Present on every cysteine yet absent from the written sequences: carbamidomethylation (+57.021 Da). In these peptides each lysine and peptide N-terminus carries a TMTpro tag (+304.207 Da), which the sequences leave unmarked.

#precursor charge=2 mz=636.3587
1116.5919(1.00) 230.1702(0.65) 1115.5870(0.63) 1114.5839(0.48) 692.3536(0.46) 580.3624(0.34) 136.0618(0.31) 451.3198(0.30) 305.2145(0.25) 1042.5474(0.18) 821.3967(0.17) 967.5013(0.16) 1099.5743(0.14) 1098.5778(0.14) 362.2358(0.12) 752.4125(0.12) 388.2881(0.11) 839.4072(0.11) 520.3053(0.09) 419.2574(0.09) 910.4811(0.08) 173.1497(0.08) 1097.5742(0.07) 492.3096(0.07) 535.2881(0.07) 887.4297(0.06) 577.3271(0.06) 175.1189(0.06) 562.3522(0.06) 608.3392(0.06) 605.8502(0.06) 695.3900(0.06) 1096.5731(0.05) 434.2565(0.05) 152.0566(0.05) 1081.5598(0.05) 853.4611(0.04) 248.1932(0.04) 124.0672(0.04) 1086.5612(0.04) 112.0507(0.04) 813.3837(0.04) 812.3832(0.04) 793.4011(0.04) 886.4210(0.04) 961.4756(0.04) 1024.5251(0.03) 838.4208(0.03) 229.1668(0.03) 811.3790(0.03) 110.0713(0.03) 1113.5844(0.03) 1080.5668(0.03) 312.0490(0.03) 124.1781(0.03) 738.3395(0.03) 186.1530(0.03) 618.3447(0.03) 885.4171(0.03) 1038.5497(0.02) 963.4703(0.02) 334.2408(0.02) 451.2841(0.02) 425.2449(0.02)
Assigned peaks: y1 (451.3198); y2 (580.3624); y3 (695.3900); y4 (752.4125); y5 (853.4611); y6 (910.4811); b1 (362.2358); b2 (419.2574); b3 (520.3053); b4 (577.3271); b5 (692.3536); b6 (821.3967); y2-H2O (562.3522); a1 (334.2408); a3 (492.3096); a6 (793.4011); cleaved tag (305.2145)
Likeliest peptide: GGTGDEK
Certainty: almost certain, 99%
Alternative assignments: none close
Mods: only the fixed ones
Monoisotopic mass: 1270.7014 Da
Precursor mass error: +1.1 ppm
Backbone bonds with an ion: 6 of 6
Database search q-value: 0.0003
Protein match: Aminoacyl tRNA synthase complex-interacting multifunctional protein 1 (AIMP1, Q12904)
Protein positions: 115-121
Taxon: Homo sapiens
Stretches of unproven order: none

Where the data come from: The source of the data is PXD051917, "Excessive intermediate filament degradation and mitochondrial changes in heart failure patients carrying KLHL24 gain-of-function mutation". Material from Homo sapiens was analysed. The digestion used trypsin. Setup: Orbitrap Exploris 480, HCD.